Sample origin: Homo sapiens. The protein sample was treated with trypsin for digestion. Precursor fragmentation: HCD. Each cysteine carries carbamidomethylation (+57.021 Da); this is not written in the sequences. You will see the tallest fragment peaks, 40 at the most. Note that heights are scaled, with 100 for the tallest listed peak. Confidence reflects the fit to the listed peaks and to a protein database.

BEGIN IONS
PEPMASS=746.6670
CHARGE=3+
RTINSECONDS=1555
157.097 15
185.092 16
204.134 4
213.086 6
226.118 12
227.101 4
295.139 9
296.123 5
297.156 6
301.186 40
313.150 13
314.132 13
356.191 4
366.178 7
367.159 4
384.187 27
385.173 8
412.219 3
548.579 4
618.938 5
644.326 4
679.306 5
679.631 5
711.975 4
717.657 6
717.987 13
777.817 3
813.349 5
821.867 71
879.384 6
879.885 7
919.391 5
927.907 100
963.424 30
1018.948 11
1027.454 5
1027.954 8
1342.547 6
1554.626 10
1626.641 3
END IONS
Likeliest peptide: SPQAPDPEEEENRDSQQPGK
Match confidence: 90%
Mods: none | Chemical formula: C90H140N28O39 | Calculated mass: 2236.9832 Da | Mass error: -1.8 ppm | Share of listed intensity explained: 86% | Source protein: Fanconi anemia group E protein (FANCE, Q9HB96) | Protein's organism: Homo sapiens | Measured neutral mass: 2236.979 Da | Order taken from the database: P7-Q17, G19-K20
Identified fragments:
| m/z | ion |
|---|---|
| 157.10 | a2 |
| 185.09 | b2 |
| 204.13 | y2 |
| 213.09 | PD internal |
| 226.12 | PQ internal |
| 227.10 | PE internal |
| 295.14 | b3-H2O |
| 296.12 | b3-NH3 |
| 297.16 | PQA internal |
| 301.19 | y3 |
| 313.15 | b3 |
| 356.19 | a4 |
| 366.18 | b4-H2O |
| 367.16 | b4-NH3 |
| 384.19 | b4 |
| 412.22 | y4-NH3 |
| 717.66 | y19+++ |
| 717.99 | y19+++ isotope |
| 813.35 | y14-NH3++ |
| 821.87 | y14++ |
| 879.38 | y15++ |
| 879.89 | y15++ isotope |
| 919.39 | y16-NH3++ |
| 927.91 | y16++ |
| 963.42 | y17++ |
| 1018.95 | y18-NH3++ |
| 1027.45 | y18++ |
| 1027.95 | y18++ isotope |